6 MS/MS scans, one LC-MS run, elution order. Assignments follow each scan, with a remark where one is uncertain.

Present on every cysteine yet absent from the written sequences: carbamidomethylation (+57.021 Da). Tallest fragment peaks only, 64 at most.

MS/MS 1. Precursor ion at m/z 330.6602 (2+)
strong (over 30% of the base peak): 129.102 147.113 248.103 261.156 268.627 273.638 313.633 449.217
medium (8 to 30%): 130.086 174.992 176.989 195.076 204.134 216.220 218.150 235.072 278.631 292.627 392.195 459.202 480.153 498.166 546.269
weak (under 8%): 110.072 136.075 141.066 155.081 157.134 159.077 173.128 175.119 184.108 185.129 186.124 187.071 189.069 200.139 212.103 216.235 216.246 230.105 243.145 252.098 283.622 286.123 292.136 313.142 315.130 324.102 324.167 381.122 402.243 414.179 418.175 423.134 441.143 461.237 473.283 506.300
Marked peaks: 261.156: y3, 273.638: y6(2+), 449.217: y5, 129.102: y1-18, 147.113: y1, 204.134: y2, 546.269: y6, 130.086: y1-17, 392.195: y4, 195.076: b2-17, 212.103: b2, 184.108: a2, 186.124: y2-18, 252.098: b3-17, 243.145: y3-18, 286.123: internal PGM
Candidate: NPGMGGK, almost certain, 98%
PTMs: none
Molecular formula: C26H45N9O9S
Mass error: -0.4 ppm
Measured neutral mass: 659.306 Da

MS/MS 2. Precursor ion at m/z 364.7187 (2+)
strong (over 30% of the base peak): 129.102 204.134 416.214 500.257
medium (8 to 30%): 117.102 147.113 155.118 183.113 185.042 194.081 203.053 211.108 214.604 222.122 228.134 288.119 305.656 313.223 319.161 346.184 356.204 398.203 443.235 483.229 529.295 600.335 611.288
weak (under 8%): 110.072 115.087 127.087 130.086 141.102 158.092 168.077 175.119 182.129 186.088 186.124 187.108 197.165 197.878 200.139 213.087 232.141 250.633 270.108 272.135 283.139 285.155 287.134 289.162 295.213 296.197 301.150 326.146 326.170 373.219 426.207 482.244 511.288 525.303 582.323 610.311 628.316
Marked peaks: none made
Candidate: unknown
Measured neutral mass: 727.423 Da
Seems to contain ions of: VQGPGGGR (2+, m/z 364.20): 175.119: y1, 228.134: b2, 232.141: y2, 285.155: b3, 289.162: y3, 346.184: y4, 443.235: y5, 500.257: y6, 628.316: y7

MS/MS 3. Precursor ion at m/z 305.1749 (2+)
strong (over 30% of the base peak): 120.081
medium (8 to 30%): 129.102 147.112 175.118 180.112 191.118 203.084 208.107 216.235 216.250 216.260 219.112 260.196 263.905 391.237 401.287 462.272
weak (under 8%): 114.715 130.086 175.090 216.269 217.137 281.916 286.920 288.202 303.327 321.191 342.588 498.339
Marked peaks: none made
Candidate: not identified
Measured neutral mass: 608.335 Da

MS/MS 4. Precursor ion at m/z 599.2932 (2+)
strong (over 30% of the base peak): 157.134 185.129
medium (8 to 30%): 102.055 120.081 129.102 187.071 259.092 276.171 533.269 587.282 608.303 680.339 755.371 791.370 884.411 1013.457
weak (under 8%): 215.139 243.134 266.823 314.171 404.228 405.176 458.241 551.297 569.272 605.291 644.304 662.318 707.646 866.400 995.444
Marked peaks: 157.134: a2, 185.129: b2, 187.071: y2-18, 1013.457: y9, 755.371: y7, 120.081: F immonium, 608.303: y6, 276.171: internal FK, 884.411: y8, 259.092: internal EE, 102.055: E immonium, 215.139: internal LE-28, 405.176: internal AGFE, 995.444: y9-18, 404.228: internal FKAG, 866.400: y8-18, 314.171: b3, 243.134: internal LE
Candidate: ALEEFKAGFEG, highly likely, 90%
PTMs: none
Molecular formula: C55H80N12O18
Mass error: +0.4 ppm
Measured neutral mass: 1196.572 Da

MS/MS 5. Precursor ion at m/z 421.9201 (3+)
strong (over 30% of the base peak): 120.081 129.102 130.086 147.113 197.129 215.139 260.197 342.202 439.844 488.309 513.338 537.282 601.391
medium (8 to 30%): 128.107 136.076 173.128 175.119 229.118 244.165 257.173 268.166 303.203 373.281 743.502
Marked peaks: 147.113: y1, 120.081: F immonium, 129.102: y1-18, 130.086: y1-17, 537.282: b5, 513.338: y5, 303.203: y3, 257.173: y5(2+), 268.166: internal PLG
Candidate: KGFGFLTPLGVK, highly likely, 85%
PTMs: none
Molecular formula: C62H98N14O14
Mass error: -0.2 ppm
Measured neutral mass: 1262.738 Da

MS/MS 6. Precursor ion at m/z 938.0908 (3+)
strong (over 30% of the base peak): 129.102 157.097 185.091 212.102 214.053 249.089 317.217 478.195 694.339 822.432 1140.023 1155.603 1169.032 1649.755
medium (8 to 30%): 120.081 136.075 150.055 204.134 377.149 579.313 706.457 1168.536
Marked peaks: none made
Candidate: not identified
Measured neutral mass: 2811.251 Da

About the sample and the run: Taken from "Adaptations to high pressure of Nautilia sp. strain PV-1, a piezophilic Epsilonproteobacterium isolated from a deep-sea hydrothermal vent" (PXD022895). The sample was taken from Nautilia sp. PV-1. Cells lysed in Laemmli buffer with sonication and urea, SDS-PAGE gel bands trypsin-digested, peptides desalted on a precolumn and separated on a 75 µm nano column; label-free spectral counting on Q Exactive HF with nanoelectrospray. Experimental condition: strain: PV-1; material: cells; genome: NZ_CP026530. Cleaved with trypsin. The data come from Q Exactive HF.